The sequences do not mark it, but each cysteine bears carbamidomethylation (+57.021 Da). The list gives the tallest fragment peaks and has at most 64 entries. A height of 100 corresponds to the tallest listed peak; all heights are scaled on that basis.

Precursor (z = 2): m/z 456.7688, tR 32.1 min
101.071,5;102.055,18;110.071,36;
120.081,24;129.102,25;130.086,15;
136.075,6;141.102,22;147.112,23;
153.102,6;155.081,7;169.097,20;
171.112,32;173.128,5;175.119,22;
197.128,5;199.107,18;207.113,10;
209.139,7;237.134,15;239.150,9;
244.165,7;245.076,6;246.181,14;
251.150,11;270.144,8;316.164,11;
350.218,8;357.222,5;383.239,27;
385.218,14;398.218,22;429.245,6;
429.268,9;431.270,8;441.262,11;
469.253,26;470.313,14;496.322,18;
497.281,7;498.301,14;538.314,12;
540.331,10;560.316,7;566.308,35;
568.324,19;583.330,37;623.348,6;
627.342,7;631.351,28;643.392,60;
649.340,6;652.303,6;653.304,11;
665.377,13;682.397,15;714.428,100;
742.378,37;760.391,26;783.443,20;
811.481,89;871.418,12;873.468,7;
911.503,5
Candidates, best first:
* TPAFLHVK - 99%
Mods: none
Calculated monoisotopic mass: 911.5229 Da
Precursor mass error: +0.2 ppm
Intensity explained: 60%
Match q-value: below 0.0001
Protein's organism: Mus musculus
What each peak is:
714.43 → y6
811.48 → y7
643.39 → y5
110.07 → imm(H)
566.31 → internal PAFLH
171.11 → a2
383.24 → y3
469.25 → internal AFLH
129.10 → y1-H2O
120.08 → imm(F)
147.11 → y1
141.10 → internal PA-CO
398.22 → internal FLH
169.10 → internal PA
496.32 → y4
199.11 → b2
130.09 → y1-NH3
237.13 → internal HV
246.18 → y2
665.38 → internal PAFLHV
316.16 → internal PAF
251.15 → internal LH
270.14 → b3
350.22 → internal LHV
209.14 → internal HV-CO
649.34 → b6-H2O

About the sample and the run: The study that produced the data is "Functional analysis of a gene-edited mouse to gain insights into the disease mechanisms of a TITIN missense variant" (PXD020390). Species sampled: Mus musculus. Experimental condition: material: heart. Cleavage enzyme: trypsin. The measurements were made on Q Exactive.